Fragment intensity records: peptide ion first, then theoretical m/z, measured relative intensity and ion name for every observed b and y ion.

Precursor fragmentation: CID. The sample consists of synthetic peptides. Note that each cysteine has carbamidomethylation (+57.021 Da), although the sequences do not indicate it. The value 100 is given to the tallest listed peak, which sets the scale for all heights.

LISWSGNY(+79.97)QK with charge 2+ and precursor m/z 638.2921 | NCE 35
Masse 227.175, Int. 18 <b2>
Masse 275.171, Int. 3 <y2>
Masse 314.207, Int. 8 <b3>
Masse 345.136, Int. 5 <y5^2>
Masse 388.652, Int. 1 <y6^2>
Masse 481.692, Int. 13 <y7^2>
Masse 500.287, Int. 4 <b4>
Masse 518.201, Int. 5 <y3>
Masse 525.208, Int. 47 <y8^2>
Masse 581.750, Int. 9 <y9^2>
Masse 587.319, Int. 8 <b5>
Masse 632.244, Int. 3 <y4>
Masse 689.265, Int. 28 <y5>
Masse 758.383, Int. 3 <b7>
Masse 776.297, Int. 51 <y6>
Masse 962.377, Int. 20 <y7>
Masse 1001.413, Int. 3 <b8>
Masse 1049.409, Int. 100 <y8>
Masse 1129.471, Int. 4 <b9>

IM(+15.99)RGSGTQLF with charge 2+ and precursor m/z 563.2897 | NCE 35
Masse 166.086, Int. 4 <y1>
Masse 261.127, Int. 1 <b2>
Masse 279.170, Int. 19 <y2>
Masse 407.229, Int. 9 <y3>
Masse 417.228, Int. 5 <b3>
Masse 424.208, Int. 47 <b8^2>
Masse 474.249, Int. 3 <b4>
Masse 480.750, Int. 100 <b9^2>
Masse 506.748, Int. 3 <y9^2>
Masse 618.303, Int. 3 <b6>
Masse 709.352, Int. 1 <y7>
Masse 719.350, Int. 9 <b7>
Masse 847.409, Int. 49 <b8>
Masse 865.453, Int. 7 <y8>
Masse 960.493, Int. 8 <b9>

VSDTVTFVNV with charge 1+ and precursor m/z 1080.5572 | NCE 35
Masse 403.182, Int. 4 <b4>
Masse 478.266, Int. 2 <y4>
Masse 502.251, Int. 7 <b5>
Masse 579.314, Int. 22 <y5>
Masse 603.298, Int. 9 <b6>
Masse 678.382, Int. 4 <y6>
Masse 750.367, Int. 56 <b7>
Masse 779.430, Int. 2 <y7>
Masse 849.435, Int. 100 <b8>
Masse 963.478, Int. 47 <b9>
Masse 981.489, Int. 1 <y9>

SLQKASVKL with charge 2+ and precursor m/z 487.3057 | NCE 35
Masse 201.123, Int. 48 <b2>
Masse 229.142, Int. 4 <b4^2>
Masse 259.171, Int. 1 <y5^2>
Masse 260.197, Int. 40 <y2>
Masse 323.218, Int. 4 <y6^2>
Masse 329.182, Int. 17 <b3>
Masse 357.711, Int. 3 <b7^2>
Masse 359.265, Int. 15 <y3>
Masse 387.248, Int. 37 <y7^2>
Masse 421.758, Int. 37 <b8^2>
Masse 443.790, Int. 30 <y8^2>
Masse 446.297, Int. 23 <y4>
Masse 457.277, Int. 13 <b4>
Masse 517.334, Int. 43 <y5>
Masse 528.314, Int. 18 <b5>
Masse 615.346, Int. 17 <b6>
Masse 645.429, Int. 63 <y6>
Masse 714.414, Int. 100 <b7>
Masse 773.488, Int. 65 <y7>
Masse 842.509, Int. 12 <b8>

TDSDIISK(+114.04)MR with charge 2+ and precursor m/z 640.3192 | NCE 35
Masse 217.082, Int. 6 <b2>
Masse 304.114, Int. 3 <b3>
Masse 306.159, Int. 17 <y2>
Masse 374.710, Int. 2 <y5^2>
Masse 419.141, Int. 17 <b4>
Masse 431.252, Int. 5 <y6^2>
Masse 488.766, Int. 2 <y7^2>
Masse 532.225, Int. 82 <b5>
Masse 548.297, Int. 26 <y3>
Masse 589.795, Int. 6 <y9^2>
Masse 635.329, Int. 59 <y4>
Masse 645.309, Int. 2 <b6>
Masse 732.341, Int. 6 <b7>
Masse 748.413, Int. 100 <y5>
Masse 861.497, Int. 15 <y6>
Masse 974.479, Int. 11 <b8>
Masse 976.524, Int. 7 <y7>
Masse 1063.556, Int. 10 <y8>
Masse 1105.519, Int. 8 <b9>

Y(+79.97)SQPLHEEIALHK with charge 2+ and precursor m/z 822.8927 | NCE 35
Masse 284.172, Int. 23 <y2>
Masse 331.069, Int. 18 <b2>
Masse 397.256, Int. 13 <y3>
Masse 420.235, Int. 1 <y7^2>
Masse 459.128, Int. 33 <b3>
Masse 468.293, Int. 31 <y4>
Masse 488.764, Int. 9 <y8^2>
Masse 532.708, Int. 1 <b8^2>
Masse 545.306, Int. 3 <y9^2>
Masse 556.180, Int. 5 <b4>
Masse 581.377, Int. 24 <y5>
Masse 589.250, Int. 4 <b9^2>
Masse 593.833, Int. 43 <y10^2>
Masse 624.768, Int. 6 <b10^2>
Masse 657.862, Int. 5 <y11^2>
Masse 669.264, Int. 9 <b5>
Masse 681.310, Int. 3 <b11^2>
Masse 701.378, Int. 14 <y12^2>
Masse 710.420, Int. 46 <y6>
Masse 749.840, Int. 96 <b12^2>
Masse 806.323, Int. 33 <b6>
Masse 839.462, Int. 29 <y7>
Masse 935.366, Int. 22 <b7>
Masse 976.521, Int. 44 <y8>
Masse 1064.408, Int. 28 <b8>
Masse 1089.605, Int. 9 <y9>
Masse 1177.493, Int. 40 <b9>
Masse 1186.658, Int. 100 <y10>
Masse 1248.530, Int. 41 <b10>
Masse 1361.614, Int. 89 <b11>
Masse 1401.749, Int. 2 <y12>
Masse 1498.673, Int. 8 <b12>

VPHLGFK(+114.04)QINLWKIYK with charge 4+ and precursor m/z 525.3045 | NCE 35
Masse 197.128, Int. 2 <b2>
Masse 423.260, Int. 2 <y3>
Masse 425.763, Int. 1 <y6^2>
Masse 447.271, Int. 5 <b4>
Masse 454.594, Int. 1 <b11^3>
Masse 482.784, Int. 7 <y7^2>
Masse 504.293, Int. 2 <b5>
Masse 511.283, Int. 10 <b8^2>
Masse 516.621, Int. 6 <b12^3>
Masse 539.326, Int. 7 <y8^2>
Masse 551.355, Int. 8 <y4>
Masse 567.825, Int. 1 <b9^2>
Masse 589.010, Int. 6 <y13^3>
Masse 597.014, Int. 3 <b14^3>
Masse 603.356, Int. 13 <y9^2>
Masse 624.846, Int. 2 <b10^2>
Masse 634.696, Int. 30 <y14^3>
Masse 651.361, Int. 4 <b6>
Masse 667.047, Int. 100 <y15^3>
Masse 681.388, Int. 1 <b11^2>
Masse 724.425, Int. 1 <y10^2>
Masse 737.434, Int. 2 <y5>
Masse 826.470, Int. 3 <y12^2>
Masse 883.012, Int. 4 <y13^2>
Masse 964.561, Int. 1 <y7>

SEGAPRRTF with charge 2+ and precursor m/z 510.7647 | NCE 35
Masse 217.082, Int. 6 <b2>
Masse 267.134, Int. 1 <y2>
Masse 274.103, Int. 9 <b3>
Masse 338.698, Int. 3 <y5^2>
Masse 345.140, Int. 3 <b4>
Masse 374.217, Int. 1 <y6^2>
Masse 377.701, Int. 8 <b7^2>
Masse 402.727, Int. 100 <y7^2>
Masse 423.235, Int. 3 <y3>
Masse 428.225, Int. 9 <b8^2>
Masse 467.249, Int. 2 <y8^2>
Masse 598.294, Int. 2 <b6>

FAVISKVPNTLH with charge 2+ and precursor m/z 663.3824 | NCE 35
Masse 219.113, Int. 15 <b2>
Masse 269.161, Int. 3 <y2>
Masse 318.181, Int. 29 <b3>
Masse 370.208, Int. 3 <y3>
Masse 373.234, Int. 1 <b7^2>
Masse 404.737, Int. 9 <y7^2>
Masse 421.760, Int. 2 <b8^2>
Masse 431.265, Int. 13 <b4>
Masse 448.253, Int. 7 <y8^2>
Masse 478.782, Int. 3 <b9^2>
Masse 484.251, Int. 5 <y4>
Masse 504.795, Int. 18 <y9^2>
Masse 518.297, Int. 12 <b5>
Masse 529.306, Int. 4 <b10^2>
Masse 554.330, Int. 44 <y10^2>
Masse 581.304, Int. 100 <y5>
Masse 585.848, Int. 11 <b11^2>
Masse 589.848, Int. 11 <y11^2>
Masse 646.392, Int. 33 <b6>
Masse 680.373, Int. 45 <y6>
Masse 745.461, Int. 74 <b7>
Masse 808.468, Int. 32 <y7>
Masse 842.513, Int. 4 <b8>
Masse 895.500, Int. 76 <y8>
Masse 956.556, Int. 5 <b9>
Masse 1008.584, Int. 27 <y9>
Masse 1057.604, Int. 5 <b10>
Masse 1107.652, Int. 5 <y10>
Masse 1170.688, Int. 62 <b11>